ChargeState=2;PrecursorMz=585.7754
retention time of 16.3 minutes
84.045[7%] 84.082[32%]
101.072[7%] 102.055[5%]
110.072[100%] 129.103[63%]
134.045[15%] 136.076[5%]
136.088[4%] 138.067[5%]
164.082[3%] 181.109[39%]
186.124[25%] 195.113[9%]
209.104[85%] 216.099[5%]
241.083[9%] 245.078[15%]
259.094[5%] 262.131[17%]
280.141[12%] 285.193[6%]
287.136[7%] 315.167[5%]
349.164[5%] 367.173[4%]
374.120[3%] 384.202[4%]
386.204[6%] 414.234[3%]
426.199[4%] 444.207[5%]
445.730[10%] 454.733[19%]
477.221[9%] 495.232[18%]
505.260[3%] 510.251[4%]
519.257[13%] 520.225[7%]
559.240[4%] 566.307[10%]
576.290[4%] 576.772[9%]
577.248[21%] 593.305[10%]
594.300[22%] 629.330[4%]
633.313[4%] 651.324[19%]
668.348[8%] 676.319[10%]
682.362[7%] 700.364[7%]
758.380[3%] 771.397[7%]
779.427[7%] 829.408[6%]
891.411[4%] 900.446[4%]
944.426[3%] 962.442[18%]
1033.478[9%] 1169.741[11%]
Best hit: HAASQVGKEED, confident, 99%
Modifications: none | Share of listed intensity explained: 79% | Bonds covered: 10 of 10 | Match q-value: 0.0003 | Protein match: Suprabasin (SBSN, Q6UWP8) | Protein's organism: Homo sapiens | Observed mass: 1169.536 Da | Residues whose order the peaks leave open: none
Identified fragments: 84.045 is imm E-H2O, 84.082 is imm K-NH3, 101.072 is imm Q, 102.055 is imm E, 110.072 is imm H, 134.045 is y1, 181.109 is a2, 186.124 is internal GK, 209.104 is b2, 216.099 is internal SQ, 241.083 is internal EE-H2O, 245.078 is y2-H2O, 259.094 is internal EE, 262.131 is b3-H2O, 280.141 is b3, 285.193 is internal VGK, 287.136 is internal ASQ, 315.167 is internal SQV, 349.164 is b4-H2O, 367.173 is b4, 374.120 is y3-H2O, 386.204 is internal ASQV, 414.234 is internal VGKE, 444.207 is internal GKEE, 445.730 is b9-H2O^2+, 454.733 is b9^2+, 477.221 is b5-H2O, 495.232 is b5, 510.251 is b10-H2O^2+, 519.257 is b10^2+, 520.225 is y4, 559.240 is y5-H2O, 566.307 is a6, 576.290 is b6-H2O, 576.772 is parent-H2O^2+, 577.248 is y5, 594.300 is b6, 633.313 is b7-H2O, 651.324 is b7, 676.319 is y6, 779.427 is b8, 891.411 is y8, 944.426 is y9-H2O, 962.442 is y9, 1033.478 is y10

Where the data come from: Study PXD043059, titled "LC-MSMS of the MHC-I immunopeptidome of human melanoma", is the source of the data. The sample was prepared from Homo sapiens. Conditions of this sample: extract: MHC class I immunoprecipitated peptides. The analysis was done without digesting the sample with a protease. Acquisition was done on orbitrap.